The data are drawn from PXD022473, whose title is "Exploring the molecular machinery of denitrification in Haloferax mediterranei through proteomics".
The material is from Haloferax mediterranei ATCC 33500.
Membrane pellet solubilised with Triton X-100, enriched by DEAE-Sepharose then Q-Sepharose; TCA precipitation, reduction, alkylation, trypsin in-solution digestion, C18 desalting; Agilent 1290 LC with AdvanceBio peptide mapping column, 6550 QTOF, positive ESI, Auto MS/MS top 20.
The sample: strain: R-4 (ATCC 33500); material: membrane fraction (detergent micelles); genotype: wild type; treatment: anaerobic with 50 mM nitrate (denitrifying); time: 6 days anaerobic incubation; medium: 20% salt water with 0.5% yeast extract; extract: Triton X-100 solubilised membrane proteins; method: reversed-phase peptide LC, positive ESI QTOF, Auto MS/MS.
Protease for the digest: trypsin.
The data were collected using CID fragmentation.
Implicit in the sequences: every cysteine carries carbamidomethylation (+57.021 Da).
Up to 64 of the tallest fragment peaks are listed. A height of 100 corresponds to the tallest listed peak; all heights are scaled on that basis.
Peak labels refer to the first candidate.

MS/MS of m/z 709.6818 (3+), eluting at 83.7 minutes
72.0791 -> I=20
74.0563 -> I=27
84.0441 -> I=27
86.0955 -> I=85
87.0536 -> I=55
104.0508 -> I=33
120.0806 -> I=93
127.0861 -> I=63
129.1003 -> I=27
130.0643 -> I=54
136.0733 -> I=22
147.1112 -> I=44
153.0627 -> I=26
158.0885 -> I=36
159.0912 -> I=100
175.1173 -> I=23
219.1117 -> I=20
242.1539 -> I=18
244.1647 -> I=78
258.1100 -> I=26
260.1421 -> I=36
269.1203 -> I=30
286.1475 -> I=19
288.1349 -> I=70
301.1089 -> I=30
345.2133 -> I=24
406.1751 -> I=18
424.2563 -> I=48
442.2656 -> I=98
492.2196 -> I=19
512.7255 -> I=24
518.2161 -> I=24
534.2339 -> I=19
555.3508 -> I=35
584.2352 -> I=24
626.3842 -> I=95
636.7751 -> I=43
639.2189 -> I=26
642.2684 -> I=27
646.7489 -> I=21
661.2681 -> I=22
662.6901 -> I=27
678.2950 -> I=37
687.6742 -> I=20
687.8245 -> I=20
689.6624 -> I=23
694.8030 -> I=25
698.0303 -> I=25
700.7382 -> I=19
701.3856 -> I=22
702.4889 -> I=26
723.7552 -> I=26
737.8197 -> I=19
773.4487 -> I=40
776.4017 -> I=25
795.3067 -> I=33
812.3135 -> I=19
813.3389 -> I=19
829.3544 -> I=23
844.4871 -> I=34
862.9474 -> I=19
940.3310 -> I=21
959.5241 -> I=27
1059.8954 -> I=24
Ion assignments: 84.04 imm E-H2O; 86.10 imm L/I; 87.05 imm N; 104.05 imm M; 120.08 imm F; 129.10 y1-H2O; 136.07 imm Y; 147.11 y1; 159.09 imm W; 219.11 internal AF; 244.16 y2; 258.11 internal ADA; 260.14 a2; 286.15 internal K(carb)N; 288.13 b2; 345.21 y3; 424.26 y4-H2O; 442.27 y4; 492.22 b7 2+; 534.23 b4-H2O; 555.35 y5; 626.38 y6; 642.27 b10 2+; 773.45 y7; 812.31 b6; 844.49 y8; 959.52 y9
Putative peptide: WTYTMEK(carb)NADAFAIPTPK
Match confidence: very likely, 90%
Modified residues: carbamylation on K7; Molecular formula: C97H143N23O29S; Share of listed intensity explained: 55%; Protein match: ABC transporter substrate-binding protein (dppA, I3R0P6); Residues: 290-307; Organism: Haloferax mediterranei; Neutral mass: 2126.024 Da; Order not fixed by the main ion series: W1-T2, Y3-E6, N8-A9